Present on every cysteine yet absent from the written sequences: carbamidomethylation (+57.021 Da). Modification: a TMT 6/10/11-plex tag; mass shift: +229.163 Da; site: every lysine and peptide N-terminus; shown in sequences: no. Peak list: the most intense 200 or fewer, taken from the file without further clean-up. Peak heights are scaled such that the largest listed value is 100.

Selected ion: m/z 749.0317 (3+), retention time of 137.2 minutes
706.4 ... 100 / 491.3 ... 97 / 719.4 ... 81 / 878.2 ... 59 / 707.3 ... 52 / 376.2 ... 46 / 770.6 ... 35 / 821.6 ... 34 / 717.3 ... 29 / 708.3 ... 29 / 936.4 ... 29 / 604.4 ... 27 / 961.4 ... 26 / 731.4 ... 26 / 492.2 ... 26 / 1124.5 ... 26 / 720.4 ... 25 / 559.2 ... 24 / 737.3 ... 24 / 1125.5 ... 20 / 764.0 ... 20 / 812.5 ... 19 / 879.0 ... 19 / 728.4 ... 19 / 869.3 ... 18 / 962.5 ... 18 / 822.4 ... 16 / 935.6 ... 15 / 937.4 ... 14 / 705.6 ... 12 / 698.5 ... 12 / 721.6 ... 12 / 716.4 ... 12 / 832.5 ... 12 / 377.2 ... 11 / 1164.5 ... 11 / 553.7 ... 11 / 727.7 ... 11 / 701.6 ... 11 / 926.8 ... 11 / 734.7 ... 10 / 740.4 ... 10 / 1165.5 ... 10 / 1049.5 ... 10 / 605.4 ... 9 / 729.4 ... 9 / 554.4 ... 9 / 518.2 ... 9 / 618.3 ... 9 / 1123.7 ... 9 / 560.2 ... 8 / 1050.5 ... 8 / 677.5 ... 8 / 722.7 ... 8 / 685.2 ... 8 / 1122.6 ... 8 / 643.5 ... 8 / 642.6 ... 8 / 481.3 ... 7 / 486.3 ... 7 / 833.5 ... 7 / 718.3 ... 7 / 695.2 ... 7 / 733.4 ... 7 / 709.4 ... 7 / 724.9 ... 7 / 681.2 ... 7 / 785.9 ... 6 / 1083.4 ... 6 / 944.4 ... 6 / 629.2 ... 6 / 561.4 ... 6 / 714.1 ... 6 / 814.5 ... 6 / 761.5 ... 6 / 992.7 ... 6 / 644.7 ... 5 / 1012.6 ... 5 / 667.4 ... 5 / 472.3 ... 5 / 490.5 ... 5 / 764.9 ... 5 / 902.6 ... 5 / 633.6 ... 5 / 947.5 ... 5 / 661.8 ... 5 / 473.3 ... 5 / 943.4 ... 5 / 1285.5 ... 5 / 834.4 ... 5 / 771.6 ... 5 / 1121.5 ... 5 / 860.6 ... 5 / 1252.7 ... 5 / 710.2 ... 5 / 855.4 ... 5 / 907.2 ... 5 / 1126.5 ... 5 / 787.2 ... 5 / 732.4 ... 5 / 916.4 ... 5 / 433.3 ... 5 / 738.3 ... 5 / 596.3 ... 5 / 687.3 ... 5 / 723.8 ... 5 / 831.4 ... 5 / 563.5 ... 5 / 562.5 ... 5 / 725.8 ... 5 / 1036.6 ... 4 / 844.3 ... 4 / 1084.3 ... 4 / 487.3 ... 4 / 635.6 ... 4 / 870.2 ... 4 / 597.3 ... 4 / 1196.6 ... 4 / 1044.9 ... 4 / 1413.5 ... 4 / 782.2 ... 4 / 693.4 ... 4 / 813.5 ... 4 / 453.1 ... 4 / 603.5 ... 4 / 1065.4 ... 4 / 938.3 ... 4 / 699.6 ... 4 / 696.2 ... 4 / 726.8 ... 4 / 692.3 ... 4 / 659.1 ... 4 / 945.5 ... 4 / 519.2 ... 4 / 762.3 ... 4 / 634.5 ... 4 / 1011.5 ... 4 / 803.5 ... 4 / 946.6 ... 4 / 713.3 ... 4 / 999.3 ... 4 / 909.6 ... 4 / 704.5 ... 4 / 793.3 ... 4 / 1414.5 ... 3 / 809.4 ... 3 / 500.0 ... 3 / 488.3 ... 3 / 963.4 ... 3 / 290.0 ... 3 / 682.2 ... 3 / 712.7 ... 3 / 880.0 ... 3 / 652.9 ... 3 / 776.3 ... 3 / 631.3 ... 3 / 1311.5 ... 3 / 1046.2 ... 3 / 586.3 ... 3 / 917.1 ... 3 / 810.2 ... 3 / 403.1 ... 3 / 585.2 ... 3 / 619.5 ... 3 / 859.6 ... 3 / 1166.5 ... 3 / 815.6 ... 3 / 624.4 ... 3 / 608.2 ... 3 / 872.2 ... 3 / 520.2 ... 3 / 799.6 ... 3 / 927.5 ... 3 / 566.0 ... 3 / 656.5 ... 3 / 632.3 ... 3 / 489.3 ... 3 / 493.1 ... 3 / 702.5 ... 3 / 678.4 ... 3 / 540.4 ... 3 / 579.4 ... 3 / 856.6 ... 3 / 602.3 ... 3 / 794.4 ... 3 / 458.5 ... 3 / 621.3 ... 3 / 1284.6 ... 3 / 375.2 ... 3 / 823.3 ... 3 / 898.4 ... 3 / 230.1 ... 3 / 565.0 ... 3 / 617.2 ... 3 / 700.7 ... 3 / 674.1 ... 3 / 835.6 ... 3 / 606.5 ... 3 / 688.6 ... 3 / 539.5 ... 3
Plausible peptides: {"DDVM(ox)PGTYCEIDLDK": "secure"}
PTMs: oxidation on M4 | Molecular formula: C90[13C]8H155N19[15N]2O34S2 | Monoisotopic mass: 2244.0696 Da | Explained intensity: 41% | Cleavages seen: 8 of 14 | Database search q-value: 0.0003 | Protein match: Transmembrane 9 superfamily member 3 (Tm9sf3, Q9ET30) | Order not shown by the fragments: D1-V3, P5-Y8, C9-E10
Assignments:
376.2	y1
377.2	y1 M+1
491.3	y2
492.2	y2 M+1
553.7	b8-H2O++
559.2	b3
560.2	b3 M+1
604.4	y3
605.4	y3 M+1
698.5	b10-H2O++
706.4	b4
719.4	y4
720.4	y4 M+1
764.0	b11++
770.6	y11++
812.5	b12-H2O++
821.6	b12++
832.5	y5
833.5	y5 M+1
878.2	b13++
935.6	b14++
961.4	b7 or y6
1121.5	y7
1124.5	b8
1125.5	b8 M+1
1413.5	b10
1414.5	b10 M+1

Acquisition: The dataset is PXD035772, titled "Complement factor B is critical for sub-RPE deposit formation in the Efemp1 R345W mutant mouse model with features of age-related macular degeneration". The sample analysed here came from Mus musculus. The protease used was trypsin. Instrument: Orbitrap Fusion Lumos; fragmentation: CID. Expect fragment mass errors of up to 0.5 m/z.